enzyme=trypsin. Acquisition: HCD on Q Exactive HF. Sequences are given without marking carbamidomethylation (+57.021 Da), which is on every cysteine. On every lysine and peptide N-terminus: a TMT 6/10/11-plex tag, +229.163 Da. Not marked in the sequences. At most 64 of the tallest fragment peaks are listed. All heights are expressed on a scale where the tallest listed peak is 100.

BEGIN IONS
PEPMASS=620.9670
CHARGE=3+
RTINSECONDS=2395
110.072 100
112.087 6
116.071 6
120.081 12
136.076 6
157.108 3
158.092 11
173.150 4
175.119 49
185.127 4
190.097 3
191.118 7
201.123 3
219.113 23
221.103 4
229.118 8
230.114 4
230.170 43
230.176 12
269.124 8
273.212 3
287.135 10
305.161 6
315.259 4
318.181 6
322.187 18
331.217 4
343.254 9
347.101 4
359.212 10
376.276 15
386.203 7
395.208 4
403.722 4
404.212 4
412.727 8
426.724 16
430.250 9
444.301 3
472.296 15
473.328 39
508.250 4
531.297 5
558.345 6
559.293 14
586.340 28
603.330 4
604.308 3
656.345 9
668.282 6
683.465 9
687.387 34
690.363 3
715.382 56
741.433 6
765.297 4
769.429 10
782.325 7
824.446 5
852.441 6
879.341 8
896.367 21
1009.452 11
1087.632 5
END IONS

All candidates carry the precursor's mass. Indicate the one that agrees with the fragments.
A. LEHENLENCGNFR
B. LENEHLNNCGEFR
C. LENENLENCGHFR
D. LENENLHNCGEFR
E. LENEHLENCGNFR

B (LENEHLNNCGEFR).

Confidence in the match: 99%
Assignments:
ion	m/z
Imm-H	110.072
Imm-R-NH3	112.087
Imm-F	120.081
y1-H2O	157.108
y1-NH3	158.092
y1	175.119
cleaved tag	230.170
y2-NH3	305.161
a1	315.259
y2	322.187
b1	343.254
int. CGE	347.101
b5^2	426.724
a2	444.301
b2	472.296
y4	508.250
a3	558.345
b3	586.340
y5	668.282
a4	687.387
b4	715.382
y6-NH3	765.297
y6	782.325
a5	824.446
b5	852.441
y7-NH3	879.341
y7	896.367
y8	1009.452